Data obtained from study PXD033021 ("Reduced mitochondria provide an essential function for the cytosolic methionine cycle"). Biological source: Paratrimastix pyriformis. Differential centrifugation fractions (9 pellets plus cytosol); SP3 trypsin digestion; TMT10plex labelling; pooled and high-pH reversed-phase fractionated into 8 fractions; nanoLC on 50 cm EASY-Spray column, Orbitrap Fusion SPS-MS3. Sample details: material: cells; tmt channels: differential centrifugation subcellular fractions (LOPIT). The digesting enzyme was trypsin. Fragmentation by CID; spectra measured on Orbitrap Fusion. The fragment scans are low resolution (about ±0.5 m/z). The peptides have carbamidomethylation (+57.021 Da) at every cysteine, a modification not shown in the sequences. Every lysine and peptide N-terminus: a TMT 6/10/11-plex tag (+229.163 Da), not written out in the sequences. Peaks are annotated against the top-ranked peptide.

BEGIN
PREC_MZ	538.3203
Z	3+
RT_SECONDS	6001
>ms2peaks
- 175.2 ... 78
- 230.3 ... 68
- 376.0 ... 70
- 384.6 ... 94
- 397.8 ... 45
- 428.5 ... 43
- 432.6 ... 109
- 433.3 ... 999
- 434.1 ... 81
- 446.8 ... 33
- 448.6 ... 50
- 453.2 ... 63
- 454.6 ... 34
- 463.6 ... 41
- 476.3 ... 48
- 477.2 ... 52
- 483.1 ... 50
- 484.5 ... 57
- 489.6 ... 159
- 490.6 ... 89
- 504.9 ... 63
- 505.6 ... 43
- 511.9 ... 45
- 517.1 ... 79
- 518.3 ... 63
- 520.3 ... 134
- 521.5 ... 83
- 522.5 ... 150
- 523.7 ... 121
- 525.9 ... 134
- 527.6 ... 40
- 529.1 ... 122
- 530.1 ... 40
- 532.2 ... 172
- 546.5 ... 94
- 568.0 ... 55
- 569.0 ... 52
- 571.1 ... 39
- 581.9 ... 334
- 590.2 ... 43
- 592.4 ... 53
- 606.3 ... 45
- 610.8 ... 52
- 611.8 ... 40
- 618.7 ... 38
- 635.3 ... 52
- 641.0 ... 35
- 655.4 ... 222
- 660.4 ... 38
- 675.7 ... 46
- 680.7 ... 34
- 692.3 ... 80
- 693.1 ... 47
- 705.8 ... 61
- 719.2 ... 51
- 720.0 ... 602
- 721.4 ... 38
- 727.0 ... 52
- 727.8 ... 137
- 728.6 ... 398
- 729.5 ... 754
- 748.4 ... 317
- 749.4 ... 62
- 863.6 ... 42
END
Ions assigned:
175.2,y1
432.6,y7^2
433.3,b3^2
522.5,y4
546.5,b5^2
581.9,b6^2
635.3,y5
655.4,b7^2
720.0,b8^2
748.4,y6
749.4,y6+i
863.6,y7
Candidate: YKDLLAFER
Reliability: 0.99
Could also be: none
Mods: only the fixed ones | Elemental formula: C70[13C]8H123N15[15N]2O19 | Calculated monoisotopic mass: 1611.9390 Da | Share of listed intensity explained: 41% | Organism: Paratrimastix pyriformis | Measured neutral mass: 1611.939 Da